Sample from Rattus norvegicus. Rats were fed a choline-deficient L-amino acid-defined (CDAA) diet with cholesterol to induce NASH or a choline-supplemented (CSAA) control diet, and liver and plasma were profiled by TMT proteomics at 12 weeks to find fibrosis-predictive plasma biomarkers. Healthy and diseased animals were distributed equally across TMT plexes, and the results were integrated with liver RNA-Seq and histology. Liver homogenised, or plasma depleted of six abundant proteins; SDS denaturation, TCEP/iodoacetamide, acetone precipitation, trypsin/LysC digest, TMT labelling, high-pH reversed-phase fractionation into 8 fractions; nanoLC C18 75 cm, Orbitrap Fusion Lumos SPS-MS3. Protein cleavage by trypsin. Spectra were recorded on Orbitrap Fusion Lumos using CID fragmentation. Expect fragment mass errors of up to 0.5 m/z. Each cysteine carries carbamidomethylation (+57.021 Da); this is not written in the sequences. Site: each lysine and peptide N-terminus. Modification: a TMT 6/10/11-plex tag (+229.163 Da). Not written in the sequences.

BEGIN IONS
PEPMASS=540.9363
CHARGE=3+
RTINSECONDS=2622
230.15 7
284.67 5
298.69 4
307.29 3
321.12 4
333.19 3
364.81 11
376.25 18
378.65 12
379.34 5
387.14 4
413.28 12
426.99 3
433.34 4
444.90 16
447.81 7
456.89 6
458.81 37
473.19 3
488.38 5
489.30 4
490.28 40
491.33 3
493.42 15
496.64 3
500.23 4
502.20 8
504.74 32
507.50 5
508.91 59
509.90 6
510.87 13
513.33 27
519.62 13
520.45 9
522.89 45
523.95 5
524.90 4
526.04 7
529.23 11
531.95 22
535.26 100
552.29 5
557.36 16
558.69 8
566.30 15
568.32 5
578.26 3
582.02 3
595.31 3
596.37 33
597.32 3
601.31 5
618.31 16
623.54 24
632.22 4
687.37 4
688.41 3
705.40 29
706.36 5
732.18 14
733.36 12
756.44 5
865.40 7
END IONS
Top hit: QTHCCSQNK
Reliability: near certain
Mods: only the fixed ones
Chemical formula: C59[13C]8H111N19[15N]2O21S2
Mass error: -2.7 ppm
Matched intensity: 53%
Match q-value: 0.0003
Precursor neutral mass: 1619.787 Da
Peak annotations:
298.69 b_3^2
376.25 y_1
378.65 b_4^2
433.34 y_5^2
458.81 b_5^2
490.28 y_2
491.33 y_2 13C
493.42 b_6-H2O^2
502.20 b_6^2
513.33 y_6^2
535.26 p-H2O^3
557.36 b_7-H2O^2
566.30 b_7^2
568.32 a_3
578.26 b_3-H2O
596.37 b_3
597.32 b_3 13C
601.31 y_3-NH3
618.31 y_3
623.54 b_8^2 or y_8-H2O^2
632.22 y_8^2
705.40 y_4
706.36 y_4 13C
756.44 b_4
865.40 y_5